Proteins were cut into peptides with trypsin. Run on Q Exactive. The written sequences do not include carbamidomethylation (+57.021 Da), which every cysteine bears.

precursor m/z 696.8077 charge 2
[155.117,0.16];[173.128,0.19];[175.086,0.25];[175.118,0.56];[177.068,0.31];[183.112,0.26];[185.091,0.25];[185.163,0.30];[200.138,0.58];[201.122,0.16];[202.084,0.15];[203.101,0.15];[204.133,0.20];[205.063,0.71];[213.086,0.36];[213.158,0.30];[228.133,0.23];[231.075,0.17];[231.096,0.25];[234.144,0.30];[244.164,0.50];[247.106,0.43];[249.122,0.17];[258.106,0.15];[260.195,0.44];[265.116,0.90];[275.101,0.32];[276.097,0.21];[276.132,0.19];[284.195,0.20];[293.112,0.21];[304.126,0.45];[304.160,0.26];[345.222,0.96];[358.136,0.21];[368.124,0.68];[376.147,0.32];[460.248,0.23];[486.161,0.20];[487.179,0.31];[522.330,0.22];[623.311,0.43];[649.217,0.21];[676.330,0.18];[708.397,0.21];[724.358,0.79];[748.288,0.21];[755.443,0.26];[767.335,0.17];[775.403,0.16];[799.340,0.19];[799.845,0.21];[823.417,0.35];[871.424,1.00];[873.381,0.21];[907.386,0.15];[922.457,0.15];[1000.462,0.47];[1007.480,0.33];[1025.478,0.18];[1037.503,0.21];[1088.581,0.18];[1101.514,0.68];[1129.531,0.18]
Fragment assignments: 260.20 is y2, 522.33 is y4, 708.40 is y6, 823.42 is y7, 1025.48 is y8, 205.06 is b2, 368.12 is b3, 1007.48 is y8-H2O, 304.13 is b3-CH4SO, 177.07 is a2
Call: M[Oxidation]GYW[Oxidation]DADYVIK (confidence 90%)
Mods: oxidation on M1 and oxidation on W4
Molecular formula: C64H89N13O20S
Error: -4.2 ppm
Bonds covered: 6 of 10
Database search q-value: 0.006
Measured neutral mass: 1391.601 Da